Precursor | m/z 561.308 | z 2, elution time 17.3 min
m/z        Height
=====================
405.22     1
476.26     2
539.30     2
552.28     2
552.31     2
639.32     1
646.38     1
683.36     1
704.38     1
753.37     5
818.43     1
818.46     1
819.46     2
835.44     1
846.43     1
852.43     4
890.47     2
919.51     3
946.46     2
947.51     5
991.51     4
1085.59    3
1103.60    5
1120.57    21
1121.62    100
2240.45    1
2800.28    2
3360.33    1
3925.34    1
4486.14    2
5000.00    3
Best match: IRVNYATER
Assignment confidence: 90%
Modified residues: none | Elemental formula: C48H80N16O15 | Calculated mass: 1120.5989 Da | Matched intensity: 70% | Bond coverage: 7 of 8 | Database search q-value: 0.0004 | Measured neutral mass: 1120.601 Da | Stretches of unproven order: I1-R2
Annotation: 1121.62 precursor, 947.51 b8, 753.37 y6, 852.43 y7, 991.51 y8-NH3, 919.51 a8, 476.26 y4, 552.31 precursor-H2O^2, 639.32 y5, 405.22 y3, 818.46 b7, 646.38 b5

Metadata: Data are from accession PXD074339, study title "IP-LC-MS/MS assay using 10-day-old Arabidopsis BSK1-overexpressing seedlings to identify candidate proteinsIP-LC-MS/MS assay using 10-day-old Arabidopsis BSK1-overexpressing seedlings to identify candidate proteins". Sample organism: Arabidopsis thaliana. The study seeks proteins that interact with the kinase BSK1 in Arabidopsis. Recorded for this sample: material: seedlings; time: 10 days; extract: anti-GFP immunoprecipitation. The protease used was trypsin. Instrument = timsTOF Pro; fragmentation = CID.